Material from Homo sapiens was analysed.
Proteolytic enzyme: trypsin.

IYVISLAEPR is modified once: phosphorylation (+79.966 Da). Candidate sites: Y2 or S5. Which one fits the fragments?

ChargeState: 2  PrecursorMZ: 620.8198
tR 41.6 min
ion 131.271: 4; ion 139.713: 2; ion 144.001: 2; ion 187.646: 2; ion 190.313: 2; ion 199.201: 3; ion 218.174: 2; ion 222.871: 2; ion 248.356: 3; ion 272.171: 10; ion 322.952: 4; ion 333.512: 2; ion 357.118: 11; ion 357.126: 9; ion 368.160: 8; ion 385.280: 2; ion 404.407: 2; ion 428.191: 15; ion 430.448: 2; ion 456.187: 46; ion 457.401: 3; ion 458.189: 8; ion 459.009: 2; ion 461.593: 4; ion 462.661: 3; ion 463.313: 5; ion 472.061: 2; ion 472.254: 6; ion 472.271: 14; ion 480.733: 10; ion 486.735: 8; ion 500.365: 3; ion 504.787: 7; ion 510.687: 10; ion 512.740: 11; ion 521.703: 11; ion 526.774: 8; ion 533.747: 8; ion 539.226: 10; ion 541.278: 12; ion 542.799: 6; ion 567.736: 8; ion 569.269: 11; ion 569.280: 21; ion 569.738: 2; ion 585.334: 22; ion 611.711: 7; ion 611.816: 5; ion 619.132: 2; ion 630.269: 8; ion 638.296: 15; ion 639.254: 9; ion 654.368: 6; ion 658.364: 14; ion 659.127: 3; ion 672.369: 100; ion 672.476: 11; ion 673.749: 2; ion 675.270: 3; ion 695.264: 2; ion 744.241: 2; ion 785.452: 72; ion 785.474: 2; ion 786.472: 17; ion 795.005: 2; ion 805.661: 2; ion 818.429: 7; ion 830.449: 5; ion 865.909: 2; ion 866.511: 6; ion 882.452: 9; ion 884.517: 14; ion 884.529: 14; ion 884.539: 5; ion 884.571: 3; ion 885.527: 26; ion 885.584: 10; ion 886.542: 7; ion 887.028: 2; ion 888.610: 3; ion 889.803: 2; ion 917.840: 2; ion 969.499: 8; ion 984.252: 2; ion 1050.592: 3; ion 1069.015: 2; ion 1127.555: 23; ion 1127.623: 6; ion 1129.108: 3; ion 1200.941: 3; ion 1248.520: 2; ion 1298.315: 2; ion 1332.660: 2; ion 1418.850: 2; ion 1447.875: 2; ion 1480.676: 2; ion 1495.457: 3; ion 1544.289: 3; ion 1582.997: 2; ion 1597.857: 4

IY(+79.97)VISLAEPR, modified at Y2. It is Y2, and not S5, that fits b3 at 456.187, y6 at 672.369 and y7 at 785.452.

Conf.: 0.99
Interpreted peaks: 272.17 (y2) | 357.12 (b2) | 428.19 (a3) | 456.19 (b3) | 472.25 (y4) | 541.28 (a4) | 569.27 (b4) | 585.33 (y5) | 611.82 (p-H2O++) | 638.30 (b5-H2O) | 654.37 (y6-H2O) | 672.37 (y6) | 785.45 (y7) | 866.51 (y8-H2O) | 884.52 (y8) | 1127.56 (y9)